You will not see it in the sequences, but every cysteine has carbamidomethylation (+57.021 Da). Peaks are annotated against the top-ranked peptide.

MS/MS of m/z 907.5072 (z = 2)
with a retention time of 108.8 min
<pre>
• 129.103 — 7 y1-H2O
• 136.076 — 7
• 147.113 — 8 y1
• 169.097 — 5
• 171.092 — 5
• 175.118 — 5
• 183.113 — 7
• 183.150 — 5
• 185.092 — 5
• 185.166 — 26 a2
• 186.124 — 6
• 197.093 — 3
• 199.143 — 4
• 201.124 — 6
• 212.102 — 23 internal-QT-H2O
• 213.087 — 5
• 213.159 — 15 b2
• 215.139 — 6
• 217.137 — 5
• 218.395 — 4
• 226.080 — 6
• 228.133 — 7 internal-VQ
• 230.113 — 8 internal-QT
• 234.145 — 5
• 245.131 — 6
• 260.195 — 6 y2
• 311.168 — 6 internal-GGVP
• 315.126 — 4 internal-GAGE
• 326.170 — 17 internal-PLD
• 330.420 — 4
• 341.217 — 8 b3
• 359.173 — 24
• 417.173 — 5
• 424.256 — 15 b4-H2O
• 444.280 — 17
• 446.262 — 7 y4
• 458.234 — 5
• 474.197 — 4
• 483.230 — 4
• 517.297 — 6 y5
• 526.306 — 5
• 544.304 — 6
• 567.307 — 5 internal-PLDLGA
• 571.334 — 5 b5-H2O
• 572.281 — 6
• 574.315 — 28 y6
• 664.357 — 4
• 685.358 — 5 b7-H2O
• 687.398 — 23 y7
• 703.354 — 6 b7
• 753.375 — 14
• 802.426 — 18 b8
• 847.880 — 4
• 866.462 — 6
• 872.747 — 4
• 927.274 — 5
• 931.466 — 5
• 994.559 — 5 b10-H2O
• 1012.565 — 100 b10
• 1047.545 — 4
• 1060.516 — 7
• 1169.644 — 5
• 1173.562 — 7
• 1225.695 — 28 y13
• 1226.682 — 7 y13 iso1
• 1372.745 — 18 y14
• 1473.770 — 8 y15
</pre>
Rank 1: LVQTFGGVPLDLGAGELK (prob. 0.99)
Mods: none; Elemental formula: C83H136N20O25; Intensity explained: 64%; Order not shown by the fragments: L1-V2, P9-L10, G15-E16

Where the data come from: Recorded for this sample: organism: human gut metagenome; material: feces. The peptides result from digestion with trypsin. Instrument used: Q Exactive HF.